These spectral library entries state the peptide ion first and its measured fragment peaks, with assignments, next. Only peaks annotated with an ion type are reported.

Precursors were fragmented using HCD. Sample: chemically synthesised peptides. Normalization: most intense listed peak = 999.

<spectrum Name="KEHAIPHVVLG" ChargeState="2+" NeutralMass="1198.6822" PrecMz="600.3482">
<mz_values>189.123 240.134 288.192 395.203 407.221 456.756 466.242 471.782 506.290 536.300 546.339 562.833 579.325 621.372 734.459 813.432 912.508 942.556</mz_values>
<intensity_values>33 23 61 37 47 346 36 43 999 56 26 988 342 308 25 33 94 28</intensity_values>
<ion>"y2+" "b2-H2O+" "y3+" "b3+" "b7++" "b8++" "b4+" "y9++" "b9++" "y10++" "int(PHVVL)" "b10++" "b5+" "y6+" "y7+" "b7+" "b8+" "y9+"</ion>
</spectrum>
Assignment confidence: 0.99